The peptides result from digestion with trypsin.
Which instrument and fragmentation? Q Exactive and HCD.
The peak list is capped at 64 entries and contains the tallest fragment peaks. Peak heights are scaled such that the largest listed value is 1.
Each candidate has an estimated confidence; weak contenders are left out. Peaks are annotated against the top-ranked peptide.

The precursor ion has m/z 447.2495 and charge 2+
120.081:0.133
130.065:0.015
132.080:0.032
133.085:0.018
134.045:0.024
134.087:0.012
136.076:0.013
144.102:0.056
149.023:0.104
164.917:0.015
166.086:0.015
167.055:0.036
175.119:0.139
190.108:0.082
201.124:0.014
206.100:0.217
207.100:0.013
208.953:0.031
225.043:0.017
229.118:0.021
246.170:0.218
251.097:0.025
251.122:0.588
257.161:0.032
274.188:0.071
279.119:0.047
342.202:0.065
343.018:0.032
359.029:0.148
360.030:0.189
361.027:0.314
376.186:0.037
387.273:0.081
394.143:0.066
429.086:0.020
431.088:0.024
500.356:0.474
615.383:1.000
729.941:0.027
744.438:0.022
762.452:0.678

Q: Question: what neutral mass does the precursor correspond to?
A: 892.484 Da = 2 × (m/z − 1.00728).

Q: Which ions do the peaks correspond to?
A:
175.12 y1
274.19 y2
387.27 y3
500.36 y4
615.38 y5
762.45 y6
279.12 b2
394.14 b3
257.16 y2-NH3
744.44 y6-H2O
251.12 a2
201.12 DL-CO internal
229.12 DL internal
342.20 DLL internal
376.19 FDL internal
120.08 imm. F

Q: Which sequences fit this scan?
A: MFDLLVR, probability 0.99

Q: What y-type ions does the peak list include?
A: y1, y2, y3, y4, y5 and y6.

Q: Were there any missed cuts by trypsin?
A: Missed sites: 0.

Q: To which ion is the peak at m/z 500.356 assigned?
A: m/z 500.356 = y4; the last 4 residues (LLVR), charge 1+.

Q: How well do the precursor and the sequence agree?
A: theoretical_mz=447.2493; error=+0.4 ppm.